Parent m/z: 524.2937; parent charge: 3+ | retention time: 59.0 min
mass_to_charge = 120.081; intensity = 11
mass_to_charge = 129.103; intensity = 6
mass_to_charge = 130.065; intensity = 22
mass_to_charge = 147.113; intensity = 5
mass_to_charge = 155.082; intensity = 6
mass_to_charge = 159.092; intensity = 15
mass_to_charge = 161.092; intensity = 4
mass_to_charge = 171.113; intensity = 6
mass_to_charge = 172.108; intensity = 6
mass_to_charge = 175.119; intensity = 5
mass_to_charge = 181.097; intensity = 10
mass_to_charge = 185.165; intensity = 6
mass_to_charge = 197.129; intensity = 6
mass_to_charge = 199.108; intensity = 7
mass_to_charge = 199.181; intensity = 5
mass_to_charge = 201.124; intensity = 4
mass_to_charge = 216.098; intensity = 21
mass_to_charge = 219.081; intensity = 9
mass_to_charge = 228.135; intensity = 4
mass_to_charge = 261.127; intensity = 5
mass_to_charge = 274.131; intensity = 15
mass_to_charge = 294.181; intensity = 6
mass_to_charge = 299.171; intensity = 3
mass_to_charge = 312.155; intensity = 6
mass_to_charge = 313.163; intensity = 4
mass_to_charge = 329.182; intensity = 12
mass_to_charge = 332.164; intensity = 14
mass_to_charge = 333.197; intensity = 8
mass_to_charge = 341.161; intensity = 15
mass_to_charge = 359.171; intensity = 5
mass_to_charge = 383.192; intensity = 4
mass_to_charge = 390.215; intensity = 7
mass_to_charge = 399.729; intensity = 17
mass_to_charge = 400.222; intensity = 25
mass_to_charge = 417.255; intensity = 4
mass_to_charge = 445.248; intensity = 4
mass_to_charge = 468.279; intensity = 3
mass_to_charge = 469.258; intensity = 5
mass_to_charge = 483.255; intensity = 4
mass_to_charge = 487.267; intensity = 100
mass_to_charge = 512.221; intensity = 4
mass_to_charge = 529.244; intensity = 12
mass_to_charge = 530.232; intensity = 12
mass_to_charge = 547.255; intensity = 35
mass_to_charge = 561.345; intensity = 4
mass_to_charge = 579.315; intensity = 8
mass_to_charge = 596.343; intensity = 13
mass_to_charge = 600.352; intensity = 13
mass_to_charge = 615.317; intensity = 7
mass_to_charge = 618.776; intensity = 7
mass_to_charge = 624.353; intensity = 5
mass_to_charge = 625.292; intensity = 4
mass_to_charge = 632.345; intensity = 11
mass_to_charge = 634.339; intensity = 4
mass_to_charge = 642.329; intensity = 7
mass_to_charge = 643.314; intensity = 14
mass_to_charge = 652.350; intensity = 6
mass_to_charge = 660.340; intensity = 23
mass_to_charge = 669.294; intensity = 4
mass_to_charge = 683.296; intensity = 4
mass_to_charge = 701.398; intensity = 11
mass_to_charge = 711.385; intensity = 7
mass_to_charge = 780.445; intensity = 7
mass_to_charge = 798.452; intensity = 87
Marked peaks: 129.103: y1-H2O, 147.113: y1, 155.082: PG internal, 159.092: immonium W, 171.113: PT-CO internal, 181.097: PT-H2O internal, 199.108: PT internal, 216.098: b2, 219.081: AM(ox) internal, 228.135: NL internal, 261.127: M(ox)L internal, 299.171: NLA internal, 312.155: b3-NH3, 329.182: b3, 332.164: LAM(ox) internal, 333.197: y2, 341.161: PGW internal, 383.192: b4-NH3, 390.215: y3, 399.729: y7++, 400.222: b4, 445.248: LAM(ox)L internal, 469.258: y4-H2O, 483.255: b5-CH4SO, 487.267: y4, 529.244: b5-H2O, 530.232: b5-NH3, 547.255: b5, 596.343: b6-CH4SO, 600.352: y5, 632.345: a6, 642.329: b6-H2O, 643.314: b6-NH3, 652.350: PTLPGW internal, 660.340: b6, 701.398: y6, 780.445: y7-H2O, 798.452: y7
Top candidate: TNLAM(ox)LIPTLPGWK, probability 0.99
Modifications: oxidation on M5
Elemental formula: C73H119N17O19S
Precursor error: +0.2 ppm
Bonds covered: 12 of 13
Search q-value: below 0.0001
Precursor neutral mass: 1569.859 Da
Order not shown by the fragments: T1-N2

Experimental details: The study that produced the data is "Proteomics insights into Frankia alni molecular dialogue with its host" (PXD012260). The material is from Frankia alni ACN14a. The sample: strain: ACN14a. The sample was digested using trypsin. MS instrument: Q Exactive.